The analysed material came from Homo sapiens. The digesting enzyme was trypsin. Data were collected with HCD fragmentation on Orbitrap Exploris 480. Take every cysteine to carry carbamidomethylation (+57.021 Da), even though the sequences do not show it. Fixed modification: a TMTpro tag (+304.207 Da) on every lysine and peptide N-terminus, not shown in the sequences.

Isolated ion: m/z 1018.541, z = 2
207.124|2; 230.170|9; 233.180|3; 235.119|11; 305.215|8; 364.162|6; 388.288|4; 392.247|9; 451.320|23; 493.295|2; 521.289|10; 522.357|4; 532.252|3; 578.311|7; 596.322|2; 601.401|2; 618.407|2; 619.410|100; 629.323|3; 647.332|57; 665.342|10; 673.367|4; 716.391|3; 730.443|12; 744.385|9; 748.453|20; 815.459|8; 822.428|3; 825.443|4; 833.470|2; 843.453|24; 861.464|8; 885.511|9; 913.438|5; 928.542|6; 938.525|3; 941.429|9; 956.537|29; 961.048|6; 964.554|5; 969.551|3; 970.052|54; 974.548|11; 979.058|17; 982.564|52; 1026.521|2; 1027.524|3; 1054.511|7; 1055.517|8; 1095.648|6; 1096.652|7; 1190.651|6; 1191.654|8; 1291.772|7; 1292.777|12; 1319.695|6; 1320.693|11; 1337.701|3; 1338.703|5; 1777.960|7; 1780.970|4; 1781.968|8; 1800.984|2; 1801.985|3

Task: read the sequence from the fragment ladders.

Precursor: m/z 1018.541; charge: 2+; neutral mass: 2035.067 Da.

Starting from water plus a proton (19.018), the y series reads from the C-terminus:
y1 451.320: +432.302 = K(+304.21)
y2 522.357: +71.037 = A
y3 619.410: +97.053 = P
y4 748.453: +129.043 = E
y5 885.511: +137.058 = H
y6 982.564: +97.053 = P
y7 1095.648: +113.084 = L/I
y9 1291.772: +196.124 = perhaps P + V (order unknown)
The whole peptide (MH+) lies 744.30 above the last y ion, matching residues not identified by this step

Beginning at a proton (1.007), read the b ions from the N-terminus:
b1 392.247: +391.240 = S with the terminal +304.21
b2 521.289: +129.042 = E
b3 578.311: +57.022 = G
b 941.429: +363.118 = residues not identified by this step
b 1054.511: +113.082 = L/I

Joining the ladders at b 578.311 and y 1291.772: 167.00 = S(+79.97)

These singly charged ions give only part of the sequence: SEGS[Phospho]<gap 196.124>LPHEPAK. Leu and Ile weigh the same, so both are written L.

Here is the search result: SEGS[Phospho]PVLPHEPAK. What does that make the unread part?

The gap of 196.124 is PV, calculated 196.121.
Peptide mass: 2035.064 Da (calculated).

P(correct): 99%
Peak annotations: 451.32 is y1 | 522.36 is y2 | 619.41 is y3 | 748.45 is y4 | 885.51 is y5 | 982.56 is y6 | 1095.65 is y7 | 1291.77 is y9 | 392.25 is b1 | 521.29 is b2 | 578.31 is b3 | 941.43 is b6 | 1054.51 is b7 | 601.40 is y3-H2O | 730.44 is y4-H2O | 964.55 is y6-H2O | 647.33 is b4-H3PO4 | 744.39 is b5-H3PO4 | 843.45 is b6-H3PO4 | 956.54 is b7-H3PO4 | 1190.65 is b9-H3PO4 | 1319.70 is b10-H3PO4 | 493.30 is a2 | 913.44 is a6 | 1026.52 is a7 | 969.55 is p-H3PO4++ | 207.12 is int(PH-CO) | 235.12 is int(PH) | 364.16 is int(PHE) | 532.25 is int(PHEPA) | 673.37 is int(PVLPHE) | 305.22 is whole tag | 1027.52 is a7 iso1 | 1055.52 is b7 iso1 | 1096.65 is y7 iso1 | 1191.65 is b9-H3PO4 iso1